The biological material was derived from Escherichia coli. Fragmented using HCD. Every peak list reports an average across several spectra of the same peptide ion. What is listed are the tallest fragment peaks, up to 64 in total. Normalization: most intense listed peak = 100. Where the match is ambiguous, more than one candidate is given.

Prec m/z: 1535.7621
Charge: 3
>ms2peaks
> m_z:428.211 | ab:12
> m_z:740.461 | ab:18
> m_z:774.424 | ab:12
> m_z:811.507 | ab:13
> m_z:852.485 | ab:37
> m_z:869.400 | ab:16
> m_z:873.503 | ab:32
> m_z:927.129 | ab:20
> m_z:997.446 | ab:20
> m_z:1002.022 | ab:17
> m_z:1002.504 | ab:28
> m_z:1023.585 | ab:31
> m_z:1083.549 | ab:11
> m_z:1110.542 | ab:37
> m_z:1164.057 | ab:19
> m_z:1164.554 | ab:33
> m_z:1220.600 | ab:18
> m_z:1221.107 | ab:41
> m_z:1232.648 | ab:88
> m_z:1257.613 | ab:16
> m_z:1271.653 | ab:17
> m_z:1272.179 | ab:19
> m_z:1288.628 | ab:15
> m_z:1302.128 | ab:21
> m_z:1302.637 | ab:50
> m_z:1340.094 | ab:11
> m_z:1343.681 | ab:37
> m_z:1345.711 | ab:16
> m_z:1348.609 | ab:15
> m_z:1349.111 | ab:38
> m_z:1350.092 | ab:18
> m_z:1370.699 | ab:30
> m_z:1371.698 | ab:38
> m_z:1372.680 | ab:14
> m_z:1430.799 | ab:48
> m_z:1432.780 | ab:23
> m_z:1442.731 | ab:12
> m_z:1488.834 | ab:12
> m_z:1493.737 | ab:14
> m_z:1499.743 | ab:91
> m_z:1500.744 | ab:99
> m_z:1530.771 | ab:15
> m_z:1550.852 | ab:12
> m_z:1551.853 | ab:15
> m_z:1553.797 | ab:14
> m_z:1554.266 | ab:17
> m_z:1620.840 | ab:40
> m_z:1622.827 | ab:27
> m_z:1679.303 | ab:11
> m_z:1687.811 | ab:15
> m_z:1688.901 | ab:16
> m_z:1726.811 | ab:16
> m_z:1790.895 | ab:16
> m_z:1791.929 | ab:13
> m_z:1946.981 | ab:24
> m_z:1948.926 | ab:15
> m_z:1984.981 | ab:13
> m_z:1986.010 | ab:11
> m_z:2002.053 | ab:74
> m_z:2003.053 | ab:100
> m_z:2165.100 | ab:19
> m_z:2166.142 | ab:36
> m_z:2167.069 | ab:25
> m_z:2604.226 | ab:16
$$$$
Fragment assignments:
- y6, 774.424
- y7, 873.503
- y10, 1232.648
- y11, 1345.711
- y12, 1432.780
- y14, 1620.840
- y18, 2003.053
- y18^2, 1002.022
- y19^2, 1083.549
- y28^2, 1553.797
- b7, 869.400
- b8, 997.446
- b9, 1110.542
- b10, 1257.613
- b11, 1370.699
- b12, 1499.743
- b20^2, 1164.057
- b21^2, 1220.600
- b22^2, 1302.128
- y18-NH3, 1986.010
- b20^2 isotope, 1164.554
- b21^2 isotope, 1221.107
- b22^2 isotope, 1302.637
- b11 isotope, 1371.698
- b11 2nd isotope, 1372.680
- b12 isotope, 1500.744
Proposed peptide: FADRNQHQIFLEPEGLTSNEIYPN(deam)GISTSLPFDVQMQIVR
Confidence in the match: 90%
Modified residues: deamidation on N24; Intensity explained: 53%; Bonds covered: 15 of 39; Stretches of unproven order: F1-H7, P13-E20, P23-I26, S27-T28, P31-D33, Q35-R40